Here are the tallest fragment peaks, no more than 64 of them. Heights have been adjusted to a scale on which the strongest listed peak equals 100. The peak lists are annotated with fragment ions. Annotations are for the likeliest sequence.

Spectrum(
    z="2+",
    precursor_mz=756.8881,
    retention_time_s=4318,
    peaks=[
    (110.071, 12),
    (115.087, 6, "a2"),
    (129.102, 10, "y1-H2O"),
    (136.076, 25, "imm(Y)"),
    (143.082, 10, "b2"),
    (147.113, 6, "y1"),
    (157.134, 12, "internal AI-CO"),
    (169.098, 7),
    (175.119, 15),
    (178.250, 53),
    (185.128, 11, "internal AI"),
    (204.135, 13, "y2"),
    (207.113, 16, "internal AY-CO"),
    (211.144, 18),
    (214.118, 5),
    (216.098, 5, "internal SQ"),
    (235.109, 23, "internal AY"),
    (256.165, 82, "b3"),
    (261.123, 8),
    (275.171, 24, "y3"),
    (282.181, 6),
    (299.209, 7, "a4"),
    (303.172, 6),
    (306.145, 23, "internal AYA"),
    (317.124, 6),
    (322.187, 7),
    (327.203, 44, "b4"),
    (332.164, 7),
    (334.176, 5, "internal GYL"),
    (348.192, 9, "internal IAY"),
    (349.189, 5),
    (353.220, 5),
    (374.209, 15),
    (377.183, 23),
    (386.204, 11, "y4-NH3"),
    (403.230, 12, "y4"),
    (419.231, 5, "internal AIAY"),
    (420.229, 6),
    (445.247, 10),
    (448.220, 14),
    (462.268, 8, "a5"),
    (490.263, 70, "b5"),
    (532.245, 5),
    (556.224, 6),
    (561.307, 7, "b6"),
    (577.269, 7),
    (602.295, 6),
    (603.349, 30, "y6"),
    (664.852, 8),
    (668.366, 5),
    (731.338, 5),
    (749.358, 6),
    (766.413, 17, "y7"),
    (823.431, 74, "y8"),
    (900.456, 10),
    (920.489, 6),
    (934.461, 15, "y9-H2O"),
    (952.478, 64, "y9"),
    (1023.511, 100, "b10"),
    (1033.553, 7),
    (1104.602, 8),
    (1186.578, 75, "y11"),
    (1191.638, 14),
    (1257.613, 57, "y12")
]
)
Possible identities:
- AAIAYAEGYLSQAGK 99%
PTMs: none
Molecular formula: C68H105N17O22
Calculated mass: 1511.7620 Da
Error: -0.2 ppm
Backbone bonds with an ion: 13 of 14
Order not fixed by the main ion series: none

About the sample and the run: The sample originates from Moorella thermoacetica ATCC 39073. Sample conditions: strain: ATCC 39073. Protease: trypsin. The spectra come from Orbitrap Fusion Lumos, and fragmentation was by HCD.